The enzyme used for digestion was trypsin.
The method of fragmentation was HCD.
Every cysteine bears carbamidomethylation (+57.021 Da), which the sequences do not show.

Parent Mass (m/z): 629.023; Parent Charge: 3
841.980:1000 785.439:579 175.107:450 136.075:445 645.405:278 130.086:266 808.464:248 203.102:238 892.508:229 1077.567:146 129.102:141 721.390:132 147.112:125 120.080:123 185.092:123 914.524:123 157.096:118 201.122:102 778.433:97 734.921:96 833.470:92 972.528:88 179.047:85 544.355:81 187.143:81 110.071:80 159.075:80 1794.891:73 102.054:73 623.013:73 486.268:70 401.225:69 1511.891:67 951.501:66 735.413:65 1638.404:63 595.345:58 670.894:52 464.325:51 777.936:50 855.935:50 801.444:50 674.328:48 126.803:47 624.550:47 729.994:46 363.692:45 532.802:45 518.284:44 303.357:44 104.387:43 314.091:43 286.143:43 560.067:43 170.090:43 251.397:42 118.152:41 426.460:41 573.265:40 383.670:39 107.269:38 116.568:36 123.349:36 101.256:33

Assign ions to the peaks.
147.112 [y1]; 544.355 [y5]; 645.405 [y6]; 808.464 [y7]; 486.268 [y8^2]; 734.921 [y12^2]; 785.439 [y13^2]; 841.980 [y14^2]; 892.508 [y15^2]; 203.102 [b2]; 801.444 [b7]; 401.225 [b7^2]; 914.524 [b8]; 129.102 [y1-18]; 130.086 [y1-17]; 201.122 [y2-17]; 833.470 [y14-17^2]; 185.092 [b2-18]; 175.107 [a2]; 623.013 [precursor-18^3]; 159.075 [int. TG]; 102.054 [imm(E)]; 136.075 [imm(Y)]

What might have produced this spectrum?
TTLTERVLYYTGRIAK
Match probability: 99%

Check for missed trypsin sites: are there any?
Yes, 2: after R6 and R13.

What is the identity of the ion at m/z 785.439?
That peak, m/z 785.439, is y13^2: the last 13 residues (TERVLYYTGRIAK), charge 2+.